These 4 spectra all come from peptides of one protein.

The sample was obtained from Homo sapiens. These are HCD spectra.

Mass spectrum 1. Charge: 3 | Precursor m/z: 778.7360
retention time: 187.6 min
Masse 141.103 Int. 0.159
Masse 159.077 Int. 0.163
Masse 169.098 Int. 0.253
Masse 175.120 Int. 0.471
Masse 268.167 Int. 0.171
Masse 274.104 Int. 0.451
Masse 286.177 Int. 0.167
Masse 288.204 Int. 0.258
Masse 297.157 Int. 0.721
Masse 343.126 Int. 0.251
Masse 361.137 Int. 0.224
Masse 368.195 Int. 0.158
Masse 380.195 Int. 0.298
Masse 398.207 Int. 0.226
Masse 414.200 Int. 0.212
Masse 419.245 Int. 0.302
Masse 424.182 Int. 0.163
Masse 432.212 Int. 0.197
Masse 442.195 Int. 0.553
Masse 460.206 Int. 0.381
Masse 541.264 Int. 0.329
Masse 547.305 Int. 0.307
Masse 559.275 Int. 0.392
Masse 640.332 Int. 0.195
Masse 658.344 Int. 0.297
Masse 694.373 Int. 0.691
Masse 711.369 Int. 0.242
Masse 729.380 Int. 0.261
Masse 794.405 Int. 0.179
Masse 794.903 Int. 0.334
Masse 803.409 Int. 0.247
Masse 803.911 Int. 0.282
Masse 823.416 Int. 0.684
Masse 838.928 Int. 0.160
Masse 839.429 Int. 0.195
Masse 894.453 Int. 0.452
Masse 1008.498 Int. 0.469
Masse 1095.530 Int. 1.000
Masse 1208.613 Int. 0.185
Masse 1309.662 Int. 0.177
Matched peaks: 175.12 -> y1 +R; 288.20 -> y2 +L; 419.25 -> y3 +M; 547.31 -> y4 +Q; 694.37 -> y5 +F; 823.42 -> y6 +E; 894.45 -> y7 +A; 1008.50 -> y8 +N; 1095.53 -> y9 +S; 1208.61 -> y10 +L; 1309.66 -> y11 +T; 803.41 -> y14^2 +PAQ; 838.93 -> y15^2 +A; 159.08 -> b2 +TG; 274.10 -> b3 +D; 361.14 -> b4 +S; 460.21 -> b5 +V; 559.28 -> b6 +V; 658.34 -> b7 +V; 729.38 -> b8 +A; 794.41 -> y14-H2O^2; 794.90 -> y14-NH3^2; 343.13 -> b4-H2O; 442.20 -> b5-H2O; 541.26 -> b6-H2O; 640.33 -> b7-H2O; 711.37 -> b8-H2O; 432.21 -> a5; 141.10 -> int(AP-CO); 169.10 -> int(AP); 268.17 -> int(VAP); 286.18 -> int(SVV); 297.16 -> int(PAQ); 368.20 -> int(APAQ); 398.21 -> int(PAQT); 803.91 -> y14^2 isotope; 839.43 -> y15^2 isotope
Peptide matches:
- TGDSVVVAPAQTLSNAEFQMLR (confident, 99%)

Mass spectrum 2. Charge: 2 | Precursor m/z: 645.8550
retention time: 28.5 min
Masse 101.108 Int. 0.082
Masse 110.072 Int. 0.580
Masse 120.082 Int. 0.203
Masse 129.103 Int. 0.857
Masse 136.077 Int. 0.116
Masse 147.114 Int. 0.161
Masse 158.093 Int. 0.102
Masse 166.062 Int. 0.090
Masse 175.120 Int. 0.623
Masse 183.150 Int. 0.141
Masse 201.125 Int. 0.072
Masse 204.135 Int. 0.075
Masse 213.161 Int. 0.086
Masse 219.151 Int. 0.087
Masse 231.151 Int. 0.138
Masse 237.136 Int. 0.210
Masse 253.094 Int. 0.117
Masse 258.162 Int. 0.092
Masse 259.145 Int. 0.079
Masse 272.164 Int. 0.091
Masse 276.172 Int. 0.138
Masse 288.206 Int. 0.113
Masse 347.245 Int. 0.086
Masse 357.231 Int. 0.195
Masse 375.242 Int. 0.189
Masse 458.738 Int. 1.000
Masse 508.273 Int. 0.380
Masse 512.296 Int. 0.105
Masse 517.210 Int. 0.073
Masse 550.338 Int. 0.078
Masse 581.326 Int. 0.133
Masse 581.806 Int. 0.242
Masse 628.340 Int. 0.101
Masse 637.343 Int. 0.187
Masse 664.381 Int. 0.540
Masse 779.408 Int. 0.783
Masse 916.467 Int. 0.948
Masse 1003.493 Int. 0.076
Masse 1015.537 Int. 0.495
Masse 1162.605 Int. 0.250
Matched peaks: 175.12 -> y1 +R; 288.21 -> y2 +I; 550.34 -> y4 +YV; 664.38 -> y5 +N; 779.41 -> y6 +D; 916.47 -> y7 +H; 458.74 -> y7^2; 1015.54 -> y8 +V; 508.27 -> y8^2; 1162.61 -> y9 +F; 581.81 -> y9^2; 276.17 -> b2 +KF; 375.24 -> b3 +V; 512.30 -> b4 +H; 158.09 -> y1-NH3; 258.16 -> b2-H2O; 259.15 -> b2-NH3; 357.23 -> b3-H2O; 101.11 -> a1; 347.25 -> a3; 637.34 -> parent-NH3^2; 213.16 -> int(VI); 237.14 -> int(VH); 253.09 -> int(HD); 110.07 -> Imm-H; 120.08 -> Imm-F; 136.08 -> Imm-Y
Peptide matches:
- KFVHDNYVIR (confident, 99%)

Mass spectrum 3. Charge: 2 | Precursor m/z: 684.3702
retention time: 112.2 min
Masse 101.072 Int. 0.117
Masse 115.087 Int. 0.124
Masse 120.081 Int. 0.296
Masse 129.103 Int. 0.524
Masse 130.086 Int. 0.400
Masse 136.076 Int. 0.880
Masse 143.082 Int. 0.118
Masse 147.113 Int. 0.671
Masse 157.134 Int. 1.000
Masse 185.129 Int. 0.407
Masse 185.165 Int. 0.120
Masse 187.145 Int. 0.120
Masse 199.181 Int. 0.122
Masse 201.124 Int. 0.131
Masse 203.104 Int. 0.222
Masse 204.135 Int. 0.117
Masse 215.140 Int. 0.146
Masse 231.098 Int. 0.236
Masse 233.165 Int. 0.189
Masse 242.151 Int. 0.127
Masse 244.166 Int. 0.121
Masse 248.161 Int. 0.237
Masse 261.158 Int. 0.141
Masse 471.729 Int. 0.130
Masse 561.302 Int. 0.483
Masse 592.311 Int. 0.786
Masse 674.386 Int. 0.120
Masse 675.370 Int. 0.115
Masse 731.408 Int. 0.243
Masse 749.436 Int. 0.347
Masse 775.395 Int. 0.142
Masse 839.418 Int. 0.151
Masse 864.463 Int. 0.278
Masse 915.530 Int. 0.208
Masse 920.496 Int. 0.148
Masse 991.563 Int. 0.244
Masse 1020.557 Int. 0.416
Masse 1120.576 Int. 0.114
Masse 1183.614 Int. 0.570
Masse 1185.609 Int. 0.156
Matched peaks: 147.11 -> y1 +K; 248.16 -> y2 +T; 749.44 -> y6; 864.46 -> y7 +D; 1020.56 -> y9 +GV; 1183.61 -> y10 +Y; 592.31 -> y10^2; 185.13 -> b2 +AI; 1120.58 -> b10; 129.10 -> y1-H2O; 130.09 -> y1-NH3; 157.13 -> a2; 675.37 -> parent-H2O^2; 187.15 -> int(LT-CO); 215.14 -> int(LT); 136.08 -> Imm-Y
Peptide matches:
- AIYGVDTRMLTK (confident, 99%)

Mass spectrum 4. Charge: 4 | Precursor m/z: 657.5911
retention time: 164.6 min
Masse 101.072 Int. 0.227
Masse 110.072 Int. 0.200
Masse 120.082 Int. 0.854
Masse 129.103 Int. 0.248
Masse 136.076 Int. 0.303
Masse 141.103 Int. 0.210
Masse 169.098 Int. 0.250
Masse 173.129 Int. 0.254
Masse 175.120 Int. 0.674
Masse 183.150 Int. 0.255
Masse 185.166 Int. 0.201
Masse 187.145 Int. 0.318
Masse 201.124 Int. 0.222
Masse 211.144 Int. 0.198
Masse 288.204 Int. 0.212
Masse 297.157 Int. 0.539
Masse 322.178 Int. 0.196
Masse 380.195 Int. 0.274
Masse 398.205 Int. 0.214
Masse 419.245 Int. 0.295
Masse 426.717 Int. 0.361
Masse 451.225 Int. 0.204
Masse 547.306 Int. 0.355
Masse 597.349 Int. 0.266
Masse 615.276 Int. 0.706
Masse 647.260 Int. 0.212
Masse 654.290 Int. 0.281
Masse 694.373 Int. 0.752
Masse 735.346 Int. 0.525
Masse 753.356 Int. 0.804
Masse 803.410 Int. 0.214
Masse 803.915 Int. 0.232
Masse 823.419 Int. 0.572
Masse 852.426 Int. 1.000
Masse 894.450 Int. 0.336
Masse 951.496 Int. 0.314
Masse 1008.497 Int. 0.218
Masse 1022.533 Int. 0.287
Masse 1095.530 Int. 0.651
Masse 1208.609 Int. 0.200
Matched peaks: 175.12 -> y1 +R; 288.20 -> y2 +L; 419.25 -> y3 +M; 547.31 -> y4 +Q; 694.37 -> y5 +F; 823.42 -> y6 +E; 894.45 -> y7 +A; 1008.50 -> y8 +N; 1095.53 -> y9 +S; 1208.61 -> y10 +L; 803.41 -> y14^2; 654.29 -> b7; 753.36 -> b8 +V; 852.43 -> b9 +V; 426.72 -> b9^2; 951.50 -> b10 +V; 1022.53 -> b11 +A; 735.35 -> b8-H2O; 129.10 -> a2; 141.10 -> int(AP-CO); 169.10 -> int(AP); 173.13 -> int(LS-CO); 201.12 -> int(LS); 297.16 -> int(PAQ); 398.21 -> int(PAQT); 101.07 -> Imm-Q; 110.07 -> Imm-H; 120.08 -> Imm-F; 803.92 -> y14^2 isotope
Peptide matches:
- GVHTGDSVVVAPAQTLSNAEFQMLR (confident, 99%)

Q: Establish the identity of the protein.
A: Carbamoyl-phosphate synthase [ammonia], mitochondrial (CPS1, P31327).

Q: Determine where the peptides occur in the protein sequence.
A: AIYGVDTRMLTK (160-171), GVHTGDSVVVAPAQTLSNAEFQMLR (657-681), TGDSVVVAPAQTLSNAEFQMLR (660-681), KFVHDNYVIR (1444-1453).

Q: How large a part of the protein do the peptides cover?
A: The peptides include 47 of the 1500 residues of the protein (3%).